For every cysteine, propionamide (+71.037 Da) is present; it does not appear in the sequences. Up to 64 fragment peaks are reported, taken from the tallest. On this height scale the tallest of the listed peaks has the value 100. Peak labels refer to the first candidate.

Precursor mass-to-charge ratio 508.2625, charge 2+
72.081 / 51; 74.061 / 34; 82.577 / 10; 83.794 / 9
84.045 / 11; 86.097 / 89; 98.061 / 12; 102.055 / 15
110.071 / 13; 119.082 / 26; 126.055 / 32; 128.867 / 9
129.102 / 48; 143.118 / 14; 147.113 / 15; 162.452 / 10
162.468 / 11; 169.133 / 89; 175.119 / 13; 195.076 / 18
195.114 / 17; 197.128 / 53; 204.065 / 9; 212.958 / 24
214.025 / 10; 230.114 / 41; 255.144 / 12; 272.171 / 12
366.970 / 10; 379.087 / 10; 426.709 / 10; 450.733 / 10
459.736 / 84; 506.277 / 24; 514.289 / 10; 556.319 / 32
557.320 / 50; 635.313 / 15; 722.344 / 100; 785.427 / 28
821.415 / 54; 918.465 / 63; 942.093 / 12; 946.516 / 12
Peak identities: 175.119 = y1; 272.171 = y2; 506.277 = y4; 635.313 = y5; 722.344 = y6; 821.415 = y7; 918.465 = y8; 459.736 = y8^2+; 195.114 = b2; 255.144 = y2-NH3; 450.733 = y8-H2O^2+; 72.081 = imm(V); 84.045 = imm(E-H2O); 102.055 = imm(E)
What it could be:
  PPVSEFSPR [very high, 99%]
Mods: none
Chemical formula: C46H70N12O14
Error: -2.9 ppm
Share of listed intensity explained: 39%
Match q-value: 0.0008
Protein match: Sulfhydryl oxidase (GFER, E1BF52)
Protein positions: 207-215
Neutral mass: 1014.510 Da
Peptide ends: one end was not made by the enzyme
Order not shown by the fragments: F6-S7

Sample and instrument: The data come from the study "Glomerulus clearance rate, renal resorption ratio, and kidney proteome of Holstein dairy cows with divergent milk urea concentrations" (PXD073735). Sample source (organism): Bos taurus. Conditions of this sample: strain: German Holstein; material: kidney cortex and medulla; medium: total mixed ration, 15% crude protein. Protease for the digest: trypsin. Source instrument: Q Exactive HF.